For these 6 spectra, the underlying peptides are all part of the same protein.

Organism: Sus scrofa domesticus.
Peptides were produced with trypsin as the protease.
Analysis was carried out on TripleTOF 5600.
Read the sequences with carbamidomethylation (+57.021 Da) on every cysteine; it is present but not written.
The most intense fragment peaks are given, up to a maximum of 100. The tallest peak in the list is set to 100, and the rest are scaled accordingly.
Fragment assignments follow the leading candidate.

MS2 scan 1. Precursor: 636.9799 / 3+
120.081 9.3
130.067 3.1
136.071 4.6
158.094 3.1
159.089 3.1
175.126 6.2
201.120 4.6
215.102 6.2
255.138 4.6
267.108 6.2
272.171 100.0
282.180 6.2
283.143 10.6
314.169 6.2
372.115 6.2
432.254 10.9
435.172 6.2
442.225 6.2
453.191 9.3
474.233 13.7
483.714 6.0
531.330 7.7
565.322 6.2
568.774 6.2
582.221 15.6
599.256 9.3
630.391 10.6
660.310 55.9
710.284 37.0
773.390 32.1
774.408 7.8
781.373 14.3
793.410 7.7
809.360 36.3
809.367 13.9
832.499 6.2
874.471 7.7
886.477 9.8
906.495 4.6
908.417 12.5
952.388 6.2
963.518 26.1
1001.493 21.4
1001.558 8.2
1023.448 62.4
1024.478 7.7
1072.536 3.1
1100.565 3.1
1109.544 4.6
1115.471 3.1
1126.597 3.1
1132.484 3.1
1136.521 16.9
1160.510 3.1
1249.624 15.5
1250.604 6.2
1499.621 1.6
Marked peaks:
m/z 272.171: y2
m/z 1023.448: b8
m/z 660.310: y5
m/z 710.284: b5
m/z 809.360: b6
m/z 773.390: y6
m/z 1001.493: y8
m/z 1136.521: b9
m/z 582.221: b4
m/z 1249.624: b10
m/z 474.233: y4
m/z 908.417: b7
m/z 886.477: y7
m/z 453.191: b3
m/z 435.172: b3-18
m/z 215.102: internal VD
m/z 267.108: b2
m/z 314.169: internal VVD
m/z 442.225: internal QVVD
m/z 568.774: b9(2+)
m/z 158.094: y1-17
m/z 159.089: immonium W
m/z 1100.565: y9
Possible identities:
* HEWEQVVDILWSDPR | 99%

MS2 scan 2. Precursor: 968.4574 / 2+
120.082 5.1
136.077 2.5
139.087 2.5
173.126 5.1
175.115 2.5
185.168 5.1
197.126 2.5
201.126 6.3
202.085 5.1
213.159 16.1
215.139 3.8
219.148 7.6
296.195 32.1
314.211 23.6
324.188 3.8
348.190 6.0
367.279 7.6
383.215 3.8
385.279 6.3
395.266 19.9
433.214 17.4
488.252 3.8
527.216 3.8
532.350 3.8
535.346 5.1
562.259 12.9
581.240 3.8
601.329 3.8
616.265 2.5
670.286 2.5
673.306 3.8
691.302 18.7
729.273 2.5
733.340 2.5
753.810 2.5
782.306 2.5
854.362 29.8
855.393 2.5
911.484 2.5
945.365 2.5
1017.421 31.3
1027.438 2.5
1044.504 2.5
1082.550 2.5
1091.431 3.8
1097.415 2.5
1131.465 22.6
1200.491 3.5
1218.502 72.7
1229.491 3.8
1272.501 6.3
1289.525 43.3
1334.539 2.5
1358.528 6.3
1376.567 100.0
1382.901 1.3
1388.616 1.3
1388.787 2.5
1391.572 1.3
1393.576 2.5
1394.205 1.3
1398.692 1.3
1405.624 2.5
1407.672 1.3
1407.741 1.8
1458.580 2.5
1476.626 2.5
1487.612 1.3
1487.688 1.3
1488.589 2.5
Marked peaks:
m/z 1376.567: y12
m/z 1218.502: y10
m/z 1289.525: y11
m/z 296.195: b3-18
m/z 1017.421: y8
m/z 854.362: y7
m/z 314.211: b3
m/z 1131.465: y9
m/z 395.266: b4-18
m/z 691.302: y6
m/z 433.214: y4
m/z 213.159: b2
m/z 562.259: y5
m/z 1272.501: y11-17
m/z 348.190: internal TVF
m/z 120.082: immonium F
m/z 185.168: a2
m/z 215.139: internal IT
m/z 1200.491: y10-18
m/z 136.077: immonium Y
m/z 197.126: internal IT-18
m/z 753.810: y13-17(2+)
m/z 1082.550: b10
Possible identities:
* VITVFSASNYYEEGSNR | 99%

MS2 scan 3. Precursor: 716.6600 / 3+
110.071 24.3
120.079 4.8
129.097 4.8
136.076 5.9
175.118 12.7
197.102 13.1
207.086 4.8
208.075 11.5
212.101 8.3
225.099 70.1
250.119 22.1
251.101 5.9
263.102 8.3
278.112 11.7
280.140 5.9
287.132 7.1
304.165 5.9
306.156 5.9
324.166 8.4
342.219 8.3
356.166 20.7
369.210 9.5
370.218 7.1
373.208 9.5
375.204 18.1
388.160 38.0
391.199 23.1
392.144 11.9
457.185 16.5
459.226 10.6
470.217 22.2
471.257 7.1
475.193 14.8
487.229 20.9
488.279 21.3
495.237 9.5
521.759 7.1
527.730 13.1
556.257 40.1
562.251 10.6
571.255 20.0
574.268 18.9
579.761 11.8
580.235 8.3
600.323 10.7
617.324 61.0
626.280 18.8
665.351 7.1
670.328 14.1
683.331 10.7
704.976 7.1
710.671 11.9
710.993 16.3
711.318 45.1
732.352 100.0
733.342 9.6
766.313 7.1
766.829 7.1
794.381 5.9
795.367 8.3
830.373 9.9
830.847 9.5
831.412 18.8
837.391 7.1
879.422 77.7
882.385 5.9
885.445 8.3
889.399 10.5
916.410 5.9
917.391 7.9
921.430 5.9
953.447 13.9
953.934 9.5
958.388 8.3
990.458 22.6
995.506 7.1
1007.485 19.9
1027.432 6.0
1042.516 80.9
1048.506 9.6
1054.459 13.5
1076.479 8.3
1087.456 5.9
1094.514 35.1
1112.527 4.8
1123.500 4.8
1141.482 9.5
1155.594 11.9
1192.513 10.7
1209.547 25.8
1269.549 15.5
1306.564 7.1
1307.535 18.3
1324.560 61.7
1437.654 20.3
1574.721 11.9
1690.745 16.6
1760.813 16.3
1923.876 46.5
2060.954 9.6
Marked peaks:
m/z 732.352: y6
m/z 879.422: y7
m/z 225.099: b2
m/z 1324.560: y11
m/z 617.324: y5
m/z 1923.876: y16
m/z 711.318: b6
m/z 556.257: b5-18
m/z 388.160: b3
m/z 1094.514: y9
m/z 1209.547: y10
m/z 110.071: immonium H
m/z 990.458: y8-17
m/z 470.217: b8(2+)
m/z 488.279: y4
m/z 487.229: internal HYSV
m/z 356.166: b6(2+)
m/z 1437.654: y12
m/z 571.255: b10(2+)
m/z 1007.485: y8
m/z 574.268: b5
m/z 626.280: b11-18(2+)
m/z 1307.535: y11-17
m/z 375.204: y3
m/z 457.185: b4-18
m/z 710.993: parent-17(3+)
m/z 1760.813: y15
m/z 1269.549: b11
m/z 475.193: b4
m/z 953.447: y16-18(2+)
m/z 1054.459: b9
m/z 197.102: a2
m/z 527.730: b9(2+)
m/z 175.118: y1
m/z 392.144: internal FDE
m/z 1574.721: y13
m/z 683.331: a6
m/z 1192.513: y10-17
m/z 562.251: b10-18(2+)
m/z 2060.954: y17
m/z 495.237: y8-18(2+)
m/z 830.847: b14(2+)
m/z 953.934: y16-17(2+)
m/z 1141.482: b10
m/z 324.166: internal SVH
m/z 263.102: internal FD
m/z 287.132: y2-17
m/z 471.257: y4-17
m/z 766.313: b13(2+)
m/z 837.391: y14(2+)
m/z 1306.564: y11-18
m/z 136.076: immonium Y
m/z 251.101: internal YS
m/z 304.165: y2
m/z 306.156: internal SVH-18
m/z 921.430: b8-18
m/z 1123.500: b10-18
m/z 120.079: immonium F
m/z 207.086: b2-18
Possible identities:
* SHYSVHIDDSQFDELAER | 99%

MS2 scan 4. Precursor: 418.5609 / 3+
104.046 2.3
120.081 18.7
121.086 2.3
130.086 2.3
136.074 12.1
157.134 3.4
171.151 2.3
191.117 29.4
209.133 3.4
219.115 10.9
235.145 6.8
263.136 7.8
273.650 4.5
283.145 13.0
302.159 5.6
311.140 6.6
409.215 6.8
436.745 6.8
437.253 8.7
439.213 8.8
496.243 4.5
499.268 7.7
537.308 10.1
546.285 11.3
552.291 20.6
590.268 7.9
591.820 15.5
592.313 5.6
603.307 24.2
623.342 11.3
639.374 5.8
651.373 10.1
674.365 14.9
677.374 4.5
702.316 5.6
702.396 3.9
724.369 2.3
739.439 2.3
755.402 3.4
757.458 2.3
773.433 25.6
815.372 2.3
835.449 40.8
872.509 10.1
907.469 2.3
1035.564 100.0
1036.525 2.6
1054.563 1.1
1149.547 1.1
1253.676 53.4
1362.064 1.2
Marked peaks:
m/z 1035.564: y8
m/z 1253.676: parent
m/z 191.117: a2
m/z 773.433: y6
m/z 120.081: immonium F
m/z 591.820: y9(2+)
m/z 674.365: y5
m/z 283.145: internal FY-28
m/z 136.074: immonium Y
m/z 219.115: b2
m/z 537.308: y4
m/z 872.509: y7
m/z 499.268: internal YVVH
m/z 409.215: y3
m/z 436.745: y7(2+)
m/z 311.140: internal FY
m/z 121.086: immonium F M+1
m/z 130.086: y1-17
Possible identities:
* AFYVVHKFDK | 99%

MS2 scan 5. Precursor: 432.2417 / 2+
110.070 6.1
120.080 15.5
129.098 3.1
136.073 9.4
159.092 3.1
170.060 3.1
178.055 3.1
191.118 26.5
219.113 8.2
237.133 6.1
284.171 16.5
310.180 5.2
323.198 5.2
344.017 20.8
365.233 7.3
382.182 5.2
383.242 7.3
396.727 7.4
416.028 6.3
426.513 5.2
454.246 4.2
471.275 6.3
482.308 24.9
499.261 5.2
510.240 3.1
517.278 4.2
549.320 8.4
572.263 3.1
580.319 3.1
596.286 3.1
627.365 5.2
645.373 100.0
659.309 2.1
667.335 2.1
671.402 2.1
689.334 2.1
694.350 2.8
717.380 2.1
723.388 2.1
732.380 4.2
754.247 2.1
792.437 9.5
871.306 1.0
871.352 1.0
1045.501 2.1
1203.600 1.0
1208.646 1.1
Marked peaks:
m/z 645.373: y5
m/z 191.118: a2
m/z 482.308: y4
m/z 284.171: y2
m/z 120.080: immonium F
m/z 792.437: y6
m/z 136.073: immonium Y
m/z 219.113: b2
m/z 396.727: y6(2+)
m/z 365.233: y3-18
m/z 383.242: y3
m/z 110.070: immonium H
m/z 237.133: internal VH
m/z 382.182: b3
m/z 580.319: b5
m/z 717.380: b6
Possible identities:
* AFYVVHK | 99%

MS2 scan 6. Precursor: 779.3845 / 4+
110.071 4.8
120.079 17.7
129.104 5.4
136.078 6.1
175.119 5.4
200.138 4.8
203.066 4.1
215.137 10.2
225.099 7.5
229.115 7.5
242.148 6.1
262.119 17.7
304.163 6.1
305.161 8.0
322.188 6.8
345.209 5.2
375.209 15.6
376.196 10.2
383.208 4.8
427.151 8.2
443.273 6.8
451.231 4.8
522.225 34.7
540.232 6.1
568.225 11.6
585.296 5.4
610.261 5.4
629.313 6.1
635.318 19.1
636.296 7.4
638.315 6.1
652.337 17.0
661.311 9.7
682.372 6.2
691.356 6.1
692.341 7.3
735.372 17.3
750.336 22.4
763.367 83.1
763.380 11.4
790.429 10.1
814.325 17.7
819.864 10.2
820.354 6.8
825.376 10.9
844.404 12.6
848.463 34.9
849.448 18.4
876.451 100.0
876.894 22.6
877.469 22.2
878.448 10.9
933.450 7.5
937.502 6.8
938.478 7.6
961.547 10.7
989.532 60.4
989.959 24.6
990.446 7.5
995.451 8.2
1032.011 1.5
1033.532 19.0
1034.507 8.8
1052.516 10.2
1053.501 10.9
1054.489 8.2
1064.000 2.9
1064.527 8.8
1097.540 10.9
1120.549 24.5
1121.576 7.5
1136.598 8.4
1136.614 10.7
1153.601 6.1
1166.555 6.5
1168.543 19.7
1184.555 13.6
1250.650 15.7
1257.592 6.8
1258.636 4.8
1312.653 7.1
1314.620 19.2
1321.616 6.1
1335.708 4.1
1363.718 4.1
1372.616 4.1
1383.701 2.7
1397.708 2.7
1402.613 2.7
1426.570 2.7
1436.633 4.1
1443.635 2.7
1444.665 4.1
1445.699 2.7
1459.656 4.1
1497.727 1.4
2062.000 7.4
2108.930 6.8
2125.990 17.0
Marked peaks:
m/z 876.451: b7
m/z 763.367: b6
m/z 989.532: b8
m/z 848.463: a7
m/z 522.225: b4
m/z 989.959: y17(2+)
m/z 750.336: y6-64
m/z 635.318: b5
m/z 1033.532: y9-64
m/z 814.325: y6
m/z 120.079: immonium F
m/z 262.119: internal FN
m/z 735.372: a6
m/z 2125.990: y18
m/z 1250.650: b10
m/z 1184.555: y10
m/z 763.380: parent-64(4+)
m/z 1097.540: y9
m/z 961.547: a8
m/z 1136.614: b9
m/z 819.864: y14(2+)
m/z 661.311: y11(2+)
m/z 1054.489: y18-18(2+)
m/z 305.161: y2-17
m/z 225.099: internal HS
m/z 692.341: b18(3+)
m/z 322.188: y2
m/z 2108.930: y18-17
m/z 1166.555: y10-18
m/z 682.372: b11(2+)
m/z 242.148: internal LQ
m/z 136.078: immonium Y
m/z 629.313: y11-64(2+)
m/z 1321.616: y11
m/z 175.119: y1
m/z 110.071: immonium H
m/z 451.231: y3
m/z 203.066: internal SD
m/z 1363.718: b11
m/z 1436.633: y12
Possible identities:
* YRSDLQIIFNIIDSDHSGLISM(+15.99)EEFR | 99%

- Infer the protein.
  Serine/threonine-protein phosphatase with EF-hands (PPEF1, A0A8D1HS82).

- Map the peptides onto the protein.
  HEWEQVVDILWSDPR (351-365), VITVFSASNYYEEGSNR (418-434), YRSDLQIIFNIIDSDHSGLISMEEFR (567-592), SHYSVHIDDSQFDELAER (600-617), AFYVVHK (634-640), AFYVVHKFDK (634-643).

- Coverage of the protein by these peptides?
  Sequence coverage: 86/652 residues, 13%.